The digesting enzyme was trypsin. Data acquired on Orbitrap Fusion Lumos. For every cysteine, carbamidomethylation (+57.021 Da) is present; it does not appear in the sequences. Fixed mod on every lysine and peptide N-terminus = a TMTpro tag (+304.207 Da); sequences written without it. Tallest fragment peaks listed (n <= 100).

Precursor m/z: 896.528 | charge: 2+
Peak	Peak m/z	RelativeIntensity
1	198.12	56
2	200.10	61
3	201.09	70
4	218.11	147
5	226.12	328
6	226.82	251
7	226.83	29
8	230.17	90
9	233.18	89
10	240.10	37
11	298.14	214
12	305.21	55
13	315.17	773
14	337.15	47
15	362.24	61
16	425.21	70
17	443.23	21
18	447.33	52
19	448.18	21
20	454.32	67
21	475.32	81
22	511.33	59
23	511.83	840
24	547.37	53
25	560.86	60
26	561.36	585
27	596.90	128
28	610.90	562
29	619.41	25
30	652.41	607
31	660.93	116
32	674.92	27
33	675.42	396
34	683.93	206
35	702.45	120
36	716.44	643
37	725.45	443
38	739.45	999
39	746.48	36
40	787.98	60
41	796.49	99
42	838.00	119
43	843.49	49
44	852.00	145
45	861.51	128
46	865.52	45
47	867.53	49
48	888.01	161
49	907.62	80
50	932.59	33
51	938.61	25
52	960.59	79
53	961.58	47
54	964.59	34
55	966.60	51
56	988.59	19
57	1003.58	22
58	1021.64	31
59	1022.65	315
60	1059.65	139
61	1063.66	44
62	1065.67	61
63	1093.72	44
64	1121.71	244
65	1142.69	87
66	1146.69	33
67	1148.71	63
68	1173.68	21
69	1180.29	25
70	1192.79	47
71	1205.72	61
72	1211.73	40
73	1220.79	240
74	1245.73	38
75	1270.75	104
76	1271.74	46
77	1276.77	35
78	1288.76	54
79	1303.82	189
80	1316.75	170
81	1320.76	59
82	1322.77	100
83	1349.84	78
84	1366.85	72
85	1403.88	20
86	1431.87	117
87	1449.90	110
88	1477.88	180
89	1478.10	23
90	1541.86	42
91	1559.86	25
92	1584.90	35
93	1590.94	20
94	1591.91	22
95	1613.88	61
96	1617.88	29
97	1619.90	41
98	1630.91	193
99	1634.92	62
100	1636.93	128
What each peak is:
m/z 198.12: int QP-CO
m/z 200.10: y2-H2O+
m/z 201.09: y2-NH3+
m/z 218.11: y2+
m/z 226.12: int QP
m/z 298.14: y3-NH3+
m/z 305.21: whole tag
m/z 315.17: y3+
m/z 362.24: b1+
m/z 425.21: y4-H2O+
m/z 443.23: y4+
m/z 447.33: a2+
m/z 475.32: b2+
m/z 561.36: b5++
m/z 610.90: b6++
m/z 675.42: b7++
m/z 739.45: b8++
m/z 787.98: b9++
m/z 843.49: b10-NH3++
m/z 852.00: b10++
m/z 888.01: p-NH3++
m/z 907.62: b3+
m/z 1022.65: b4+
m/z 1093.72: a5+
m/z 1121.71: b5+
m/z 1192.79: a6+
m/z 1220.79: b6+
m/z 1349.84: b7+
m/z 1449.90: a8+
m/z 1477.88: b8+
Possible sequences:
1. GIKDVVT(fo)QPQA	0.90
Modified residues: formylation on T7
Elemental formula: C67[13C]14H136N16[15N]4O24
Bonds covered: 10 of 10
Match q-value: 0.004
Precursor neutral mass: 1791.041 Da
Order taken from the database: none